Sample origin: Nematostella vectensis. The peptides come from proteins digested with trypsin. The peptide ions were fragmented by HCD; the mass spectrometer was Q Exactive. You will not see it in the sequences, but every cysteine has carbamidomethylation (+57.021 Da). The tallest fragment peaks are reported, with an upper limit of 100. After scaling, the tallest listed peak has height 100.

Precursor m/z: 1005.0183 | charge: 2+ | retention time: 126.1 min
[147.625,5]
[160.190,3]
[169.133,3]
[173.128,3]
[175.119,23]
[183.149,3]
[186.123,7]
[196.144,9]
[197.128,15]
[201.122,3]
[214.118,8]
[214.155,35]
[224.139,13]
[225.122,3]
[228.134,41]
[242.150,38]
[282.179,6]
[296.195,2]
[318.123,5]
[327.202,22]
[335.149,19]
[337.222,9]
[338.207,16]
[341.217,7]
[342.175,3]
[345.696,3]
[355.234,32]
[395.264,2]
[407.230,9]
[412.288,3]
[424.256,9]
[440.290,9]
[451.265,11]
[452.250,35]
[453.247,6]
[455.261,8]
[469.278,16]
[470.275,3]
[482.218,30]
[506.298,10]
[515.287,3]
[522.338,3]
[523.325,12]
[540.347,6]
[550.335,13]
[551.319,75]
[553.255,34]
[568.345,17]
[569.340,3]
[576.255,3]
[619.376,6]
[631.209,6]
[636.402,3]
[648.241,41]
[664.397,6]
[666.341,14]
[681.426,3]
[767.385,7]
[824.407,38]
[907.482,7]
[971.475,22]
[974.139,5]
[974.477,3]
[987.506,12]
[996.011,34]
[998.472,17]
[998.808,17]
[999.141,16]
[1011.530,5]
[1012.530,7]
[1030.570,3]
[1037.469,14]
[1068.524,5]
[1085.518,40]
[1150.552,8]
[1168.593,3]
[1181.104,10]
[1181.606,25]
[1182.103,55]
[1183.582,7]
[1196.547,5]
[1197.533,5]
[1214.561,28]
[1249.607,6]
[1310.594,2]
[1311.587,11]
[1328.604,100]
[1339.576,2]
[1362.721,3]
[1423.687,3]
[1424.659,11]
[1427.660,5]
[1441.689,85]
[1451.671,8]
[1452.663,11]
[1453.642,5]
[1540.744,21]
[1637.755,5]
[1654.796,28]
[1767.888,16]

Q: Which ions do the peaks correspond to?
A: 1328.604 y11, 1441.689 y12, 551.319 b5-NH3, 228.134 int. LN, 1085.518 y9, 824.407 y7, 242.150 b2, 214.155 a2, 452.250 b4-NH3, 996.011 parent-H2O²⁺, 553.255 y4, 355.234 b3, 482.218 y3, 1654.796 y14, 1214.561 y10, 175.119 y1, 971.475 y8, 327.202 int. LNV, 1540.744 y13, 335.149 y2, 568.345 b5, 469.278 b4, 1767.888 y15, 338.207 b3-NH3, 666.341 y5, 550.335 b5-H2O, 224.139 b2-H2O, 451.265 b4-H2O, 1424.659 y12-NH3, 1311.587 y11-NH3, 440.290 int. LLNV, 337.222 b3-H2O, 214.118 int. NV, 341.217 int. LLN, 767.385 y6, 186.123 int. NV-CO, 907.482 b8-NH3, 664.397 b6-NH3, 540.347 a5, 1197.533 y10-NH3, 1196.547 y10-H2O, 318.123 y2-NH3, 225.122 b2-NH3, 1168.593 b10-NH3, 681.426 b6, 1423.687 y12-H2O, 1310.594 y11-H2O

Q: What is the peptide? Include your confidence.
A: QLLNVINENFGTLAFCR, probability 99%